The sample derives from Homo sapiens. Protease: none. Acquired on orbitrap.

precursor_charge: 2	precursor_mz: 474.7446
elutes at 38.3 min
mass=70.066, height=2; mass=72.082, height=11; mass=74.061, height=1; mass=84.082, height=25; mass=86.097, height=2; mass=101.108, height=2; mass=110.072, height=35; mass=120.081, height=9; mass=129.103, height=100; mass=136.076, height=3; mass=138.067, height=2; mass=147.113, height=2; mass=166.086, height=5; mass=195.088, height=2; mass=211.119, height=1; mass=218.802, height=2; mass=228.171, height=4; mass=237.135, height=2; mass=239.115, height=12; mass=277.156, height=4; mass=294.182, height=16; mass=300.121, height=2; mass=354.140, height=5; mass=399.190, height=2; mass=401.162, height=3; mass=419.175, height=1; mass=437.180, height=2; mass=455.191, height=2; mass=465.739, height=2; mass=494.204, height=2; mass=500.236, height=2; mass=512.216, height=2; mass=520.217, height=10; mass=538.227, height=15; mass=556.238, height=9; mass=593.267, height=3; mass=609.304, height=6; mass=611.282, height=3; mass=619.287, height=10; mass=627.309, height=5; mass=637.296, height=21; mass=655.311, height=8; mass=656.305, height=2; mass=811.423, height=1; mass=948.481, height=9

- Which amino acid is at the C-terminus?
  The residue is phenylalanine (F).

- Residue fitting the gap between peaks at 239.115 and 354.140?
  Here the gap is 115.025, a match for aspartate (D) with its residue mass of 115.027.

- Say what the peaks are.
  y1 166.086; y2 294.182; y7 811.423; b2 239.115; b3 354.140; b4 455.191; b5 556.238; b6 655.311; y2-NH3 277.156; b4-H2O 437.180; b5-H2O 538.227; b6-H2O 637.296; a2 211.119; a6 627.309; prec-H2O++ 465.739; prec 948.481; internal VK 228.171; Imm-V 72.082; Imm-T 74.061; Imm-K-NH3 84.082; Imm-K 101.108; Imm-H 110.072; Imm-F 120.081

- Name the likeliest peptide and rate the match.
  {"HTDTTVKF": "secure, 99%"}

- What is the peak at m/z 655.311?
  m/z 655.311: b6, the first 6 residues (HTDTTV), charge 1+.

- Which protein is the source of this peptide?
  DNA topoisomerase 2-alpha (TOP2A, P11388), residues 961 to 968; number of other genes with the same peptide: 1.

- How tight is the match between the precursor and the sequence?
  The theoretical m/z is 474.7429, which gives an error of +3.6 ppm.

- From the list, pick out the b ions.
  b2, b3, b4, b5 and b6.